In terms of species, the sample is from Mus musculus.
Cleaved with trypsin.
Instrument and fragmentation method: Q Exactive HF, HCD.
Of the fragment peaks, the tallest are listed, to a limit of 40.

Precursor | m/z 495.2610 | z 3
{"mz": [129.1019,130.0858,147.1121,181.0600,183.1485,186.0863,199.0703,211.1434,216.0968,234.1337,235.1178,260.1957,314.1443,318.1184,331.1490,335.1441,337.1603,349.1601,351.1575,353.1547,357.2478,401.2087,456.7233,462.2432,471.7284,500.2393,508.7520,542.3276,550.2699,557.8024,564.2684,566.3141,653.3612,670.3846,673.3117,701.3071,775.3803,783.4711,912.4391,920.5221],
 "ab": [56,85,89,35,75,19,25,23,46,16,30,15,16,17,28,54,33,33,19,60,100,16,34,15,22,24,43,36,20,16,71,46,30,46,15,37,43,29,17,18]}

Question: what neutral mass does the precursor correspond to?
It comes to 1482.761 Da, via (m/z − 1.00728) × 3.

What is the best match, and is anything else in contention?
SQHPNHLQGQPIK
Estimated probability: 99%

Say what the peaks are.
147.1121 (y(1)), 260.1957 (y(2)), 357.2478 (y(3)), 542.3276 (y(5)), 670.3846 (y(6)), 783.4711 (y(7)), 920.5221 (y(8)), 566.3141 (y(10) 2+), 216.0968 (b(2)), 353.1547 (b(3)), 701.3071 (b(6)), 351.1575 (b(6) 2+), 471.7284 (b(8) 2+), 500.2393 (b(9) 2+), 564.2684 (b(10) 2+), 129.1019 (y(1)-H2O), 130.0858 (y(1)-NH3), 653.3612 (y(6)-NH3), 557.8024 (y(10)-NH3 2+), 199.0703 (b(2)-NH3), 335.1441 (b(3)-H2O), 673.3117 (a(6)), 183.1485 (PI-CO internal), 186.0863 (QG internal), 211.1434 (PI internal), 235.1178 (HP internal), 314.1443 (QGQ internal), 349.1601 (HPN internal), 462.2432 (PNHL internal)

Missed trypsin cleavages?
Missed cleavages: none.

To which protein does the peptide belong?
Myb-binding protein 1A (Mybbp1a, Q7TPV4), residues 165 to 177.